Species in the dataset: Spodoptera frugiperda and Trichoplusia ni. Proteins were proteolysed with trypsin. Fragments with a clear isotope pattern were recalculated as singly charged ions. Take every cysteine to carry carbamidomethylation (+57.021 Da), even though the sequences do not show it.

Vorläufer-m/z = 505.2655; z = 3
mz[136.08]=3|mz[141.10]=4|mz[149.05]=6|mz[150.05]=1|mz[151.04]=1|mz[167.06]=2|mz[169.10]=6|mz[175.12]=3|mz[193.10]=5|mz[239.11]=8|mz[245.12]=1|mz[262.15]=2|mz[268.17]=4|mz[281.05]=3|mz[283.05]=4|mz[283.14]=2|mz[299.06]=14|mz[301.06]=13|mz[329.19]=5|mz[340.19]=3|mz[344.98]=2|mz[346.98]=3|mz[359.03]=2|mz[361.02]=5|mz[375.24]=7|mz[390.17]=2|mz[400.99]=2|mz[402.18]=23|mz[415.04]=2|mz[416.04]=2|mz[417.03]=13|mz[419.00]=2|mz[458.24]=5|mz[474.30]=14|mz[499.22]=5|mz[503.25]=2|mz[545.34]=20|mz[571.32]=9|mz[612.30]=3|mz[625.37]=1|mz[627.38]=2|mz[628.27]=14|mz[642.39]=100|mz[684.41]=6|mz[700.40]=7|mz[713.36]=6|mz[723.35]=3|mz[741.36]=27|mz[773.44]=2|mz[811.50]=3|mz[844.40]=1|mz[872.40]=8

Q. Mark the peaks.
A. y1 +R (175.12); y2 +S (262.15); y3 +L (375.24); y4 +V (474.30); y5 +A (545.34); y6 +P (642.39); y7 +M (773.44); b2 +TH (239.11); b3 +Y (402.18); b5 +PE (628.27); b6 +L (741.36); b7 +M (872.40); y2-NH3 (245.12); y6-NH3 (625.37); b6-H2O (723.35); a6 (713.36); a7 (844.40); internal PA-CO (141.10); internal PA (169.10); internal PAV (268.17); internal PEL (340.19); internal YPE (390.17); internal YPEL (503.25); imm. Y (136.08)

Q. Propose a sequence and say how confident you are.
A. THYPELMPAVLSR
Estimated probability: 0.99

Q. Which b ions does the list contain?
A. b2, b3, b5, b6 and b7.

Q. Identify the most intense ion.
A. The peak at m/z 642.39 is y6: the last 6 residues (PAVLSR), charge 1+.